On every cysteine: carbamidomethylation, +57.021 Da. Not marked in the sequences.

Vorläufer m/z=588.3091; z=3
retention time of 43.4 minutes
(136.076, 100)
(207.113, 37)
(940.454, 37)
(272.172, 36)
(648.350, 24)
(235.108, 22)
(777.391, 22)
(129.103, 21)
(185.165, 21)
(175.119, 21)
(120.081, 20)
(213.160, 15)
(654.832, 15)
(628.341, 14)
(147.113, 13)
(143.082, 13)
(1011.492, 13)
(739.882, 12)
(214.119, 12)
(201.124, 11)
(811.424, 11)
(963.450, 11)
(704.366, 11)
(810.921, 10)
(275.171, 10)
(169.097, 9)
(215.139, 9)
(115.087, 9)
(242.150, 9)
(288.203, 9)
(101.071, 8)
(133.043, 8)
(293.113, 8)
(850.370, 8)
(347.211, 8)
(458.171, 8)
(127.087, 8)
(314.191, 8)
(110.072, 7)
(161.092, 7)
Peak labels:
175.12 → y1
288.20 → y2
654.83 → y11^2+
704.37 → y12^2+
739.88 → y13^2+
810.92 → y15^2+
143.08 → b2
214.12 → b3
115.09 → a2
120.08 → imm(F)
811.42 → y15^2+ 13C
Candidates: {"AAAAAVGSLSDREFEIR": "fairly high, 90%"}
Modified residues: none
Elemental formula: C75H123N23O26
Calculated monoisotopic mass: 1761.9010 Da
Mass error: +2.6 ppm
Explained intensity: 22%
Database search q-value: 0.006
Observed mass: 1761.905 Da
Further peaks fit a co-eluting peptide: YAYECLISR/2 at m/z 587.78, with b2 235.11, y5 648.35, y6 777.39, y7 940.45, y8 1011.49

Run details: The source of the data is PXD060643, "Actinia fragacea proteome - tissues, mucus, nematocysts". Taxon: Actinia fragacea. Digest: trypsin. Acquired on Q Exactive HF with HCD.